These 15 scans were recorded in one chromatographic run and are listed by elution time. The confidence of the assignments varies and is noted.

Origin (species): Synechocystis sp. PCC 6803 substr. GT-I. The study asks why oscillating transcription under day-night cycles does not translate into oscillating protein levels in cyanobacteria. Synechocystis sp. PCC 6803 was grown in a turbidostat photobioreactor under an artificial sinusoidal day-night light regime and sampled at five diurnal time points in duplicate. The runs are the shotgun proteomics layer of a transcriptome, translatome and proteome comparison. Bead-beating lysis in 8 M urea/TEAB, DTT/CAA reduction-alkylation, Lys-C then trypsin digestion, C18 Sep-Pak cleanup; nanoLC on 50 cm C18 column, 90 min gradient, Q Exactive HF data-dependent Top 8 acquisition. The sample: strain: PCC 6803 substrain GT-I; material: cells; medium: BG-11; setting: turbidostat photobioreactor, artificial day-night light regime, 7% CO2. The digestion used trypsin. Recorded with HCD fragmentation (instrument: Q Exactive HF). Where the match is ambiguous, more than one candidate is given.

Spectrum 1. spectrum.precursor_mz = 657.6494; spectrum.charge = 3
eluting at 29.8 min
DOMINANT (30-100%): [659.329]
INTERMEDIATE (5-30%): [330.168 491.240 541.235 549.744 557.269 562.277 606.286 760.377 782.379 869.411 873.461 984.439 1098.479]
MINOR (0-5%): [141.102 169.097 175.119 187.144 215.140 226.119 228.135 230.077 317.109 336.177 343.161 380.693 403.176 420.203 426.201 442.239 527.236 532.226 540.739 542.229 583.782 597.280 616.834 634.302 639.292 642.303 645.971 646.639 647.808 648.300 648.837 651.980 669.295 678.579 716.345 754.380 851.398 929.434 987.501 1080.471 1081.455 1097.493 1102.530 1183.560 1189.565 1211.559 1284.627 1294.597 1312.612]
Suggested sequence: LGDRDPQSN[+0.9840]NLTPAAMNR
Confidence in the match: 95%
Not ruled out: nothing close
PTMs: deamidation on N9 | Mass error: -0.6 ppm | Share of listed intensity explained: 91% | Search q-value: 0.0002 | Protein's organism: Synechocystis sp. | Measured neutral mass: 1969.926 Da
Fragment assignments:
  659.329 y6
  330.168 y6++
  760.377 y7
  1098.479 b10
  782.379 b7
  557.269 b5
  549.744 b10++
  491.240 y4
  562.277 y5
  869.411 b8
  606.286 b11++
  984.439 b9
  873.461 y8
  541.235 b10-NH3++
  648.300 b12-NH3++
  317.109 internal-SN[+0.9840]N
  540.739 b10-H2O++
  1211.559 b11
  1312.612 b12
  175.119 y1
  642.303 y6-NH3
  597.280 b11-H2O++
  230.077 internal-N[+0.9840]N
  215.140 internal-LT
  851.398 b8-H2O
  1081.455 b10-NH3
  420.203 y3
  651.980 prec-NH3+++
  141.102 internal-PA-CO
  380.693 y7++
  1294.597 b12-H2O
  442.239 b4
  1102.530 y10
  1189.565 y11
  187.144 internal-LT-CO
  1080.471 b10-H2O
  426.201 b8-H2O++
  987.501 y9
  226.119 internal-PQ
  754.380 a7
  647.808 b12-H2O++
  228.135 internal-NL
  169.097 internal-PA
  929.434 y17++
  403.176 y3-NH3
  343.161 internal-N[+0.9840]NL

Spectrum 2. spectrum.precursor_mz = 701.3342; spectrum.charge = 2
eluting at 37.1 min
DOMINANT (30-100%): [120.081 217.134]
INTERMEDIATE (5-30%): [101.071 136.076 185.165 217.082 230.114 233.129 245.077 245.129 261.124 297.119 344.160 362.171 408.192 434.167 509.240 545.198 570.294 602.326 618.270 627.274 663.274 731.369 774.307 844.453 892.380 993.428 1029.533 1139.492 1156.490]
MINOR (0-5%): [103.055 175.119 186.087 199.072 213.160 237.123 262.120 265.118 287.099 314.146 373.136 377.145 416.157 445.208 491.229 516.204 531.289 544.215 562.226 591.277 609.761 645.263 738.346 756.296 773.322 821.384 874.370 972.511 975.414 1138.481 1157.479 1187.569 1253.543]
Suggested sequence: N[+0.9840]EQGQIEANLER
Confidence in the match: 98%
Not ruled out: nothing close
PTMs: deamidation on N1 | Mass error: +0.5 ppm | Share of listed intensity explained: 18% | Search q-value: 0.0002 | Protein's organism: Synechocystis sp. | Measured neutral mass: 1400.654 Da
Fragment assignments:
  731.369 y6
  1029.533 y9
  844.453 y7
  101.071 Q immonium
  602.326 y5
  245.077 b2
  570.294 y10-H2O++
  217.082 a2
  175.119 y1
  972.511 y8
  373.136 b3
  531.289 y4

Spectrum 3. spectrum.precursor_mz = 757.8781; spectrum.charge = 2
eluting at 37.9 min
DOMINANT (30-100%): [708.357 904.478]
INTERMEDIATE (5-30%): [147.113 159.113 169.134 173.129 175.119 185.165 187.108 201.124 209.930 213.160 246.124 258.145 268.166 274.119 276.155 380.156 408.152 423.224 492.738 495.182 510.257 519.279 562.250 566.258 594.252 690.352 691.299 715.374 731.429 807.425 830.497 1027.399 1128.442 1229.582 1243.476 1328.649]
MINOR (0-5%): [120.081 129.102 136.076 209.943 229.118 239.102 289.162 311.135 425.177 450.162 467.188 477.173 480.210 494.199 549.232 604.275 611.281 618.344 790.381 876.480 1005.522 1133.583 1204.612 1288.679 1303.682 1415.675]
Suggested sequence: VSVD[-18.0106]NNPVPTSFEK
Confidence in the match: 85%
Not ruled out: nothing close
PTMs: dehydration on D4 | Mass error: +0.2 ppm | Share of listed intensity explained: 59% | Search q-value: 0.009 | Protein's organism: Synechocystis sp. | Measured neutral mass: 1513.742 Da
Fragment assignments:
  708.357 y6
  904.478 y8
  1229.582 y11
  159.113 a2
  187.108 b2
  147.113 y1
  510.257 y4
  807.425 y7
  594.252 b6-NH3
  1328.649 y12
  258.145 y2-H2O
  562.250 internal-PTSFE
  423.224 y3
  690.352 y6-H2O
  691.299 b7-NH3
  268.166 b3-H2O
  276.155 y2
  611.281 b6
  120.081 F immonium
  425.177 internal-VD[-18.0106]NN
  790.381 b8-NH3
  129.102 y1-H2O
  1415.675 y13
  311.135 internal-VD[-18.0106]N
  480.210 b5-NH3

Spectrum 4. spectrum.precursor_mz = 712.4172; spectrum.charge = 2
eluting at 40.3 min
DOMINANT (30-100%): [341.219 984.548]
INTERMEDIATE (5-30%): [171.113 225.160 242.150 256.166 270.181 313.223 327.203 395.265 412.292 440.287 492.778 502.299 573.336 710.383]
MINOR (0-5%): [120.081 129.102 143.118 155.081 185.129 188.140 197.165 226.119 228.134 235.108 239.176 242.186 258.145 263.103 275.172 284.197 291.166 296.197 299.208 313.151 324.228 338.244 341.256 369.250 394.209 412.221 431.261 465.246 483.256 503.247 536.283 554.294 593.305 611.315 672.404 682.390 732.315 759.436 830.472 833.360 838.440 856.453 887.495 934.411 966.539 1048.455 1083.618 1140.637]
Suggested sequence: VALGVPGASVAAGVQK
Confidence in the match: 99%
Not ruled out: nothing close
PTMs: none | Mass error: +0.3 ppm | Share of listed intensity explained: 72% | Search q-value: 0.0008 | Protein's organism: Synechocystis sp. | Measured neutral mass: 1422.820 Da | Cleavage: one end was not made by the enzyme
Fragment assignments:
  984.548 y11
  341.219 b4
  492.778 y11++
  412.292 a5
  313.223 a4
  171.113 b2
  440.287 b5
  573.336 y6
  502.299 y5
  242.150 internal-ALG
  270.181 internal-LGV
  1140.637 y13
  887.495 y10
  431.261 y4
  759.436 y8
  228.134 internal-VQ
  284.197 b3
  129.102 y1-H2O
  143.118 a2
  966.539 y11-H2O
  830.472 y9
  226.119 internal-PGA
  483.256 internal-PGASVA
  672.404 y7
  185.129 internal-AL
  412.221 internal-PGASV
  275.172 y2
  1083.618 y12
  313.151 internal-PGAS
  258.145 y2-NH3
  155.081 internal-PG

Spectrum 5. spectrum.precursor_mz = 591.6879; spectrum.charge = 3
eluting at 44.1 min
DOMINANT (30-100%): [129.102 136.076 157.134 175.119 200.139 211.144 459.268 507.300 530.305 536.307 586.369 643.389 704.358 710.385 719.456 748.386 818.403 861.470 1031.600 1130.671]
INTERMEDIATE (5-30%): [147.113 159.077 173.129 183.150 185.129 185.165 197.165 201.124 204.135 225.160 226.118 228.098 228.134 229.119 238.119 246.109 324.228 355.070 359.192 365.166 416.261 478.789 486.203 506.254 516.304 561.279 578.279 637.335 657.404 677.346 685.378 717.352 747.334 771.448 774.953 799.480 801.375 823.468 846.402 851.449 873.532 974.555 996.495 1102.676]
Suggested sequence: [+26.0157]-VVVRPAAPGTGVIAGGAVR
Confidence in the match: 70%
Not ruled out: nothing close
Measured neutral mass: 1772.042 Da
Fragment assignments:
  530.305 y6
  643.389 y7
  459.268 y5
  719.456 b7
  1031.600 b11
  175.119 y1
  1130.671 b12
  507.300 b11-H2O++
  324.228 b3
  228.134 internal-GAV
  774.953 y17++
  1102.676 a12
  197.165 a2
  226.118 internal-APG
  225.160 b2
  799.480 y9
  873.532 b9
  478.789 b10-H2O++
  516.304 b11++

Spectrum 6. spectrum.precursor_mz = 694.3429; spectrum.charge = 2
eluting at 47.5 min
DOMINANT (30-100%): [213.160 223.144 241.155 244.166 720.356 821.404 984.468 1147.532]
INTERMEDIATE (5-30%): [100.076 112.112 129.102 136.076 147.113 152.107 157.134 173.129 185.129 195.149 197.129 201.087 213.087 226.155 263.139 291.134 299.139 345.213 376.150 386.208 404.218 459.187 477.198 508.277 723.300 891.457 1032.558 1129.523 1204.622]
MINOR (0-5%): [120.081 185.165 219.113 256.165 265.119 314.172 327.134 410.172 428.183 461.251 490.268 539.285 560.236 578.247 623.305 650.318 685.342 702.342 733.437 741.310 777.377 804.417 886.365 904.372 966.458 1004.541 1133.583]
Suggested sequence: [+26.0157]-LTYYTPDYTPK
Confidence in the match: 85%
Not ruled out: nothing close
PTMs: an acetaldehyde adduct on the N-terminus | Mass error: +0.4 ppm | Share of listed intensity explained: 76% | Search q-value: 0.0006 | Protein's organism: Synechocystis sp. | Measured neutral mass: 1386.671 Da
Fragment assignments:
  213.160 a2
  223.144 b2-H2O
  241.155 b2
  1147.532 y9
  720.356 y6
  244.166 y2
  984.468 y8
  821.404 y7
  386.208 b3-H2O
  136.076 Y immonium
  112.112 a1
  477.198 internal-YTPD
  404.218 b3
  345.213 y3
  508.277 y4
  147.113 y1
  376.150 internal-PDY
  299.139 internal-YY-CO
  213.087 internal-PD
  129.102 y1-H2O
  1129.523 y9-H2O
  226.155 y2-H2O
  490.268 y4-H2O
  327.134 internal-YY
  702.342 y6-H2O
  966.458 y8-H2O
  265.119 internal-TY
  428.183 internal-TYY
  650.318 b5-H2O
  410.172 internal-TYY-H2O
  623.305 y5
  685.342 prec-H2O++

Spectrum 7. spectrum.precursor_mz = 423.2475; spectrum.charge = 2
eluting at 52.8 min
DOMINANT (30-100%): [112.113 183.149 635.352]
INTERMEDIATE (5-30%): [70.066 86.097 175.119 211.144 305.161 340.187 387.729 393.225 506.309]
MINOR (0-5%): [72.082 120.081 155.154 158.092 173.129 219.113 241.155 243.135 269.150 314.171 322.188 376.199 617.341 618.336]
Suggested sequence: [+26.0157]-ALELAFR
Confidence in the match: 70%
Not ruled out: nothing close
Measured neutral mass: 844.480 Da
Fragment assignments:
  183.149 a2
  635.352 y5
  211.144 b2
  506.309 y4
  393.225 y3
  175.119 y1
  70.066 a1
  340.187 b3
  86.097 L/I immonium
  305.161 y2-NH3
  617.341 y5-H2O
  120.081 F immonium
  322.188 y2
  376.199 y3-NH3
  158.092 y1-NH3
  219.113 internal-AF
  314.171 internal-ELA
  243.135 internal-LE

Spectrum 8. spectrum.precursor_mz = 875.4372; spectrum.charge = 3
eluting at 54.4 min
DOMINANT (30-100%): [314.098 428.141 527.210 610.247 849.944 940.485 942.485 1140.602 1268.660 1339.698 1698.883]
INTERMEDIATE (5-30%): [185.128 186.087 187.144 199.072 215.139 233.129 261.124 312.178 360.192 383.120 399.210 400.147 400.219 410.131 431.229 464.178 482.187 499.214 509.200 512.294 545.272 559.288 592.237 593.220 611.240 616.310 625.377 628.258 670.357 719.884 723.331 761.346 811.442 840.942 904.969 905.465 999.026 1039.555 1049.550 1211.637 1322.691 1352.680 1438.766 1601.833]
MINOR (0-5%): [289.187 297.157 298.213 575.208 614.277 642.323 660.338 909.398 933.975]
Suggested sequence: [+26.0157]-DGDNVTIGQPYVAGATVEGEILSHR
Confidence in the match: 90%
Not ruled out: nothing close
PTMs: an acetaldehyde adduct on the N-terminus | Mass error: +0.7 ppm | Share of listed intensity explained: 87% | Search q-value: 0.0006 | Protein's organism: Synechocystis sp. | Measured neutral mass: 2623.290 Da
Fragment assignments:
  428.141 b4
  849.944 y16++
  1339.698 y13
  527.210 b5
  1268.660 y12
  610.247 b6-H2O
  314.098 b3
  1140.602 y10
  1698.883 y16
  942.485 y18++
  940.485 y8
  1049.550 y20++
  811.442 y7
  1438.766 y14
  261.124 internal-PY
  360.192 internal-PYV
  1039.555 y9
  399.210 y3
  905.465 y17-NH3++
  1211.637 y11
  628.258 b6
  233.129 internal-PY-CO
  400.147 a4
  410.131 b4-H2O
  999.026 y19++
  904.969 y17-H2O++
  199.072 b2
  512.294 y4
  723.331 b7-H2O
  187.144 internal-TI-CO
  215.139 internal-TI
  400.219 internal-TIGQ
  431.229 internal-PYVA
  559.288 internal-PYVAGA
  499.214 a5
  719.884 y14++
  186.087 internal-GQ
  625.377 y5
  1601.833 y15
  840.942 y16-H2O++
  312.178 y2
  509.200 b5-H2O
  670.357 y13++
  909.398 b9-NH3
  933.975 y18-NH3++

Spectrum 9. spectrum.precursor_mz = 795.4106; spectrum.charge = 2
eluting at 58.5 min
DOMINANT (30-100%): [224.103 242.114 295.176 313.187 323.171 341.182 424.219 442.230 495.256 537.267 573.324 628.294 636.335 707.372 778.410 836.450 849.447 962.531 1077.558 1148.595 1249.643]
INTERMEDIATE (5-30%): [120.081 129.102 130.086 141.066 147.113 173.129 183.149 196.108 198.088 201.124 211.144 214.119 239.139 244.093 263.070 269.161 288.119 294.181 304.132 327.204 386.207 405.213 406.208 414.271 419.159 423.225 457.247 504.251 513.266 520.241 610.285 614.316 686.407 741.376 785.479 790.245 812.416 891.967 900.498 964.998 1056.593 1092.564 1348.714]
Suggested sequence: [+26.0157]-GGTVTADLAAAVNEFK
Confidence in the match: 90%
Not ruled out: nothing close
PTMs: an acetaldehyde adduct on the N-terminus | Mass error: -1.9 ppm | Share of listed intensity explained: 75% | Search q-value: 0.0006 | Protein's organism: Synechocystis sp. | Measured neutral mass: 1588.807 Da
Fragment assignments:
  1249.643 y12
  424.219 b5-H2O
  242.114 b3
  849.447 y8
  224.103 b3-H2O
  778.410 y7
  628.294 b7
  1148.595 y11
  1077.558 y10
  323.171 b4-H2O
  537.267 y4
  341.182 b4
  707.372 y6
  313.187 a4
  962.531 y9
  495.256 b6-H2O
  442.230 b5
  636.335 y5
  294.181 y2
  214.119 a3
  741.376 b8
  610.285 b7-H2O
  141.066 b2
  147.113 y1
  812.416 b9
  173.129 internal-TV-CO
  201.124 internal-TV
  129.102 y1-H2O
  513.266 b6
  244.093 internal-NE
  288.119 internal-TAD
  423.225 y3
  520.241 y4-NH3
  130.086 y1-NH3
  120.081 F immonium
  1348.714 y13
  405.213 y3-H2O
  327.204 internal-LAAA

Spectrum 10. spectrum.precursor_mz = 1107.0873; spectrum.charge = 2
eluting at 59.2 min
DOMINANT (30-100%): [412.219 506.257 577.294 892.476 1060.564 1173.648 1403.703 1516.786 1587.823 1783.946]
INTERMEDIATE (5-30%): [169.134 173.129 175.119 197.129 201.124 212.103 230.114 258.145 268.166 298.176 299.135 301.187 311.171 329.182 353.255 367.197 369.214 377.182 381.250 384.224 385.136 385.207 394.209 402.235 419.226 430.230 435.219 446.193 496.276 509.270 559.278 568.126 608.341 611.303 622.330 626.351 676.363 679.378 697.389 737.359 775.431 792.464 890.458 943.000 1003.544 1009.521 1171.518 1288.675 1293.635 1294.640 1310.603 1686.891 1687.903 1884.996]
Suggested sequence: SLGATPVAIDDLGLDVVASGSQK
Confidence in the match: 99%
Not ruled out: nothing close
PTMs: none | Mass error: +0.6 ppm | Share of listed intensity explained: 85% | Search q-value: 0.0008 | Protein's organism: Synechocystis sp. | Measured neutral mass: 2212.160 Da | Cleavage: one end was not made by the enzyme
Fragment assignments:
  1783.946 y18
  1403.703 y14
  1587.823 y16
  1060.564 y11
  577.294 y6
  1516.786 y15
  892.476 y18++
  412.219 b5-H2O
  1173.648 y12
  506.257 y5
  430.230 b5
  1288.675 y13
  268.166 internal-PVA
  676.363 y7
  890.458 y9
  258.145 b3
  775.431 y8
  169.134 internal-PV-CO
  197.129 internal-PV
  230.114 internal-GAT
  419.226 y4
  329.182 b4
  679.378 b8-H2O
  608.341 b7-H2O
  201.124 b2
  381.250 internal-PVAI
  1003.544 y10
  173.129 a2
  611.303 internal-PVAIDD
  496.276 internal-PVAID
  697.389 b8
  626.351 b7
  402.235 a5
  385.207 internal-GLDV
  1687.903 y17 iso1
  298.176 internal-TPV
  212.103 internal-GAT-H2O
  792.464 b9-H2O
  369.214 internal-ATPV
  301.187 a4
  943.000 y19++
  1686.891 y17
  509.270 b6-H2O
  311.171 b4-H2O
  1884.996 y19

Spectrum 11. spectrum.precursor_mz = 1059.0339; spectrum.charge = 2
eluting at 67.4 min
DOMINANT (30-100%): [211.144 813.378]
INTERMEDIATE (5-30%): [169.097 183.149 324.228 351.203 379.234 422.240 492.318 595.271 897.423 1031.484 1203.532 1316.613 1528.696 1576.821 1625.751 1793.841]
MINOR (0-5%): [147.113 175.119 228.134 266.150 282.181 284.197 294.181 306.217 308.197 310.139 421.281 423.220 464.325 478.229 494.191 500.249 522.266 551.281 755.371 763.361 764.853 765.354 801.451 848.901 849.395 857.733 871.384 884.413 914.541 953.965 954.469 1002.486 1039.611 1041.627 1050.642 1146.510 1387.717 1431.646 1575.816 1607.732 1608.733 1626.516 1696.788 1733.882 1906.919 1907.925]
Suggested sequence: IPIPAPPDLGN[+0.9840]FEGFEAGFK
Confidence in the match: 99%
Not ruled out: nothing close
PTMs: deamidation on N11 | Mass error: +0.7 ppm | Share of listed intensity explained: 91% | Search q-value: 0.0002 | Protein's organism: Synechocystis sp. | Measured neutral mass: 2116.053 Da
Fragment assignments:
  813.378 y15++
  211.144 b2
  1625.751 y15
  1031.484 y9
  897.423 y17++
  1793.841 y17
  183.149 a2
  324.228 b3
  492.318 b5
  1528.696 y14
  1316.613 y12
  595.271 internal-PPDLGN[+0.9840]
  169.097 internal-PA
  1203.532 y11
  422.240 y4
  351.203 y3
  379.234 internal-PIPA
  464.325 a5
  1146.510 y10
  310.139 internal-PPD
  421.281 b4
  1696.788 y16
  1431.646 y13
  755.371 y7
  1907.925 y18 iso1
  765.354 y14++ iso1
  954.469 y18++ iso1
  306.217 b3-H2O
  308.197 internal-PIP
  801.451 b8
  764.853 y14++
  294.181 y2
  282.181 internal-IPA
  953.965 y18++
  147.113 y1
  1002.486 y19++
  1906.919 y18
  551.281 y5
  266.150 internal-PAP
  849.395 y16++ iso1
  884.413 y8
  478.229 internal-PAPPD
  1608.733 y15-NH3
  848.901 y16++
  1607.732 y15-H2O
  914.541 b9

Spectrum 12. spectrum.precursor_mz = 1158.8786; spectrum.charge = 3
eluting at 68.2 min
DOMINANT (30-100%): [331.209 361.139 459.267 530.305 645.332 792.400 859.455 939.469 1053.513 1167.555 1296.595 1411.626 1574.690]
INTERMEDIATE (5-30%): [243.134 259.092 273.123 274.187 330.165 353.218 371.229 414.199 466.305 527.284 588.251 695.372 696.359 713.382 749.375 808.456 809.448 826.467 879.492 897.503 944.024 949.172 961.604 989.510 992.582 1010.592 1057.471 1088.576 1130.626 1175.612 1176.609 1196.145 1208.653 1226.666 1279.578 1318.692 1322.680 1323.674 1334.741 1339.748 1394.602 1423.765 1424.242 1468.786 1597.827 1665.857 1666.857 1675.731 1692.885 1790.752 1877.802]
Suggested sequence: VGLTLNN[+0.9840]IAISEIEESDTYDENNFFDAQGVR
Confidence in the match: 50%
Not ruled out: VGLTLN[+0.9840]NIAISEIEESDTYDENNFFDAQGVR - 50%
Localization is not certain.
Protein's organism: Synechocystis sp. | Measured neutral mass: 3473.614 Da
Fragment assignments (top candidate):
  792.400 y7
  645.332 y6
  331.209 y3
  1411.626 y12
  530.305 y5
  939.469 y8
  1167.555 y10
  1053.513 y9
  459.267 y4
  1574.690 y13
  1296.595 y11
  1010.592 b10
  826.467 b8
  1226.666 b12
  897.503 b9
  992.582 b10-H2O
  1877.802 y16
  1394.602 y12-NH3
  1279.578 y11-NH3
  879.492 b9-H2O
  353.218 b4-H2O
  1675.731 y14
  808.456 b8-H2O
  1208.653 b12-H2O
  809.448 b8-NH3
  371.229 b4
  1790.752 y15
  243.134 internal-EI
  466.305 b5-H2O
  1339.748 b13
  1666.857 b16-H2O
  274.187 y2
  713.382 b7
  695.372 b7-H2O
  330.165 internal-ISE
  259.092 internal-EE
  1468.786 b14
  696.359 b7-NH3
  414.199 internal-NN[+0.9840]IA
  1597.827 b15

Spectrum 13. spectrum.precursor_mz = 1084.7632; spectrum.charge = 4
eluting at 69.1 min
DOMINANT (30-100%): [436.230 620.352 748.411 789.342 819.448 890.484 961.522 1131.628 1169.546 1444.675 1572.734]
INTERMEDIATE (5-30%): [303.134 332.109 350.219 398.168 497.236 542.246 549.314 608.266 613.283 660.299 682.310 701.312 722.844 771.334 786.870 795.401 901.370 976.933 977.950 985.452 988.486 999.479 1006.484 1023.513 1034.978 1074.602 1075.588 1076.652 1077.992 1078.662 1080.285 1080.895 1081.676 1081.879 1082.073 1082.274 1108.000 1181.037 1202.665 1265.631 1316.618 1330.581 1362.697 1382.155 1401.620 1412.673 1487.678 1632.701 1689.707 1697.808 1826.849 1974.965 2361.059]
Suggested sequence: IVHPTVDEDYFQQPN[+0.9840]GQVYEPLSEDAC[+57.0215]AGLAAAQALFGGR via the M+1 peak
Confidence in the match: 85%
Not ruled out: nothing close
PTMs: deamidation on N15 and carbamidomethylation on C27 | Share of listed intensity explained: 75% | Protein's organism: Synechocystis sp. | Measured neutral mass: 4335.024 Da (M+1 peak)
Fragment assignments:
  1572.734 b13
  961.522 y10
  890.484 y9
  819.448 y8
  1131.628 y12
  436.230 y4
  748.411 y7
  1169.546 b10
  620.352 y6
  1444.675 b12
  549.314 y5
  1316.618 b11
  1382.155 y27++
  1202.665 y13
  786.870 b13++
  1006.484 b9
  497.236 internal-PN[+0.9840]GQV
  542.246 internal-PTVDE
  398.168 internal-QPN[+0.9840]G
  1181.037 b20++
  660.299 internal-PN[+0.9840]GQVY
  1074.602 y11
  1362.697 y14
  985.452 b17++
  1034.978 b18++
  332.109 internal-SED
  2361.059 b20
  350.219 b3
  1108.000 b19-NH3++
  976.933 b17-NH3++
  1974.965 y20
  613.283 internal-PLSEDA
  722.844 b12++

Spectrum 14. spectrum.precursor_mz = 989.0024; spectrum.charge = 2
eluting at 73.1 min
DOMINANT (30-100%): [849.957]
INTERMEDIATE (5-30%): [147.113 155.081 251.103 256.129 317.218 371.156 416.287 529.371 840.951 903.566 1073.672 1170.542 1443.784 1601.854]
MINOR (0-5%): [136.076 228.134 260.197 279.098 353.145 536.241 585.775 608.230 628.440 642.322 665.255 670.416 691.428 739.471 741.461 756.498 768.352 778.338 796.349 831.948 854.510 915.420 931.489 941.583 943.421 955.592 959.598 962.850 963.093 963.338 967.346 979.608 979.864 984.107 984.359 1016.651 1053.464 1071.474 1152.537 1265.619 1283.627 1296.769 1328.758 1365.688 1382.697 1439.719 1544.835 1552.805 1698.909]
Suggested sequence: DYPGTDN[-17.0265]GTGLFQVLVGLK
Confidence in the match: 70%
Not ruled out: nothing close
Measured neutral mass: 1975.990 Da
Fragment assignments:
  849.957 y17++
  317.218 y3
  840.951 y17-H2O++
  251.103 a2
  416.287 y4
  903.566 y8
  529.371 y5
  371.156 internal-PGTD
  147.113 y1
  1601.854 y16
  1443.784 y14
  1073.672 y10
  256.129 internal-PGT
  155.081 internal-PG
  756.498 y7
  628.440 y6
  1328.758 y13
  1698.909 y17
  260.197 y2
  1544.835 y15
  279.098 b2
  1016.651 y9
  931.489 y18++
  136.076 Y immonium
  739.471 y7-NH3
  228.134 internal-QV

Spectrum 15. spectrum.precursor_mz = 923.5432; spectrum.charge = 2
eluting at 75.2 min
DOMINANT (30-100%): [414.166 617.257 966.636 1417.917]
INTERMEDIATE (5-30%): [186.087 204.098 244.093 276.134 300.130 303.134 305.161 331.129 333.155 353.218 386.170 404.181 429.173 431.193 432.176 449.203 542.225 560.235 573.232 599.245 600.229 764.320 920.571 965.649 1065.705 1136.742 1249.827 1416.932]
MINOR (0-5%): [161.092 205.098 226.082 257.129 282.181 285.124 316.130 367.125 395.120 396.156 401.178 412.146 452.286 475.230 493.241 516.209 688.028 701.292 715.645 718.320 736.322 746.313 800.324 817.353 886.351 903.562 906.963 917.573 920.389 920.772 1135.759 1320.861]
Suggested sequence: ANNEPALAVPLLLQ[+0.9840]IIR
Confidence in the match: 90%
Not ruled out: nothing close
PTMs: deamidation on Q14 | Mass error: -0.3 ppm | Share of listed intensity explained: 27% | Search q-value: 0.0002 | Protein's organism: Synechocystis sp. | Measured neutral mass: 1845.072 Da
Fragment assignments:
  1417.917 y13
  966.636 y8
  1136.742 y10
  186.087 b2
  1065.705 y9
  300.130 b3
  353.218 internal-PALA
  429.173 b4
  1249.827 y11
  412.146 b4-NH3
  1320.861 y12
  282.181 internal-PAL
  452.286 internal-PALAV
  401.178 a4